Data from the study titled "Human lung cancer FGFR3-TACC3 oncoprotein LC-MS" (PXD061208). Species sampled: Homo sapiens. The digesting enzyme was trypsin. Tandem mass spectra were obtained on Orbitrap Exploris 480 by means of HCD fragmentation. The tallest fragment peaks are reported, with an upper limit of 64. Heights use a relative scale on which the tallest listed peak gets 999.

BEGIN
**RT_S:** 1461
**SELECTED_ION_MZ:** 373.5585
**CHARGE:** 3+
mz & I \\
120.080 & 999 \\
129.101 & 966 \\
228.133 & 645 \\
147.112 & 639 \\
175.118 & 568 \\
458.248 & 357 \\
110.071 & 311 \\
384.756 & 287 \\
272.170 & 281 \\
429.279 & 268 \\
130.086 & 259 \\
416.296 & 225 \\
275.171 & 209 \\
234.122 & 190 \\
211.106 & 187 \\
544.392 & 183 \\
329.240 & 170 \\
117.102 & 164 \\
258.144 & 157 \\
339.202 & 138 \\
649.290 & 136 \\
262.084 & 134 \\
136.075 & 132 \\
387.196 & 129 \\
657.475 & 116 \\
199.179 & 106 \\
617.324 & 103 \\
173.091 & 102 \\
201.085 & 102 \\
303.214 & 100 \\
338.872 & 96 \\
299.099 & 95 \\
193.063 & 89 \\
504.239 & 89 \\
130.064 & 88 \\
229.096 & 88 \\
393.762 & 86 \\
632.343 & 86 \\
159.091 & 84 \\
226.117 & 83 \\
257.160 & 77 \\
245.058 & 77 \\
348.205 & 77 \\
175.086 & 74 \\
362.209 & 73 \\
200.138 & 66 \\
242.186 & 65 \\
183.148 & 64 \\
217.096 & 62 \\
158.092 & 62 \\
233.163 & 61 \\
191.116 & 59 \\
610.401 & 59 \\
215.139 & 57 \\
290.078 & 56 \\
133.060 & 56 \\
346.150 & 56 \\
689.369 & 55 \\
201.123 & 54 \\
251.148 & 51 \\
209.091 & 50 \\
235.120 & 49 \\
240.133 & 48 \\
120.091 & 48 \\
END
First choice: NFAELKIKR
Posterior probability: 99%
Mods: none | Formula: C51H87N15O13 | Precursor error: -6.3 ppm | Share of listed intensity explained: 31% | Bond coverage: 7 of 8 | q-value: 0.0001 | Protein: Large ribosomal subunit protein uL30 (RPL7, P18124) | Protein positions: 24-32 | Taxon: Homo sapiens | Measured neutral mass: 1117.654 Da
Peak annotations: 175.12 y1+ | 303.21 y2+ | 416.30 y3+ | 544.39 y4+ | 657.48 y5+ | 329.24 y5++ | 393.76 y6++ | 429.28 y7++ | 158.09 y1-NH3+ | 200.14 y3-NH3++ | 384.76 y6-H2O++ | 234.12 a2+ | 120.08 F immonium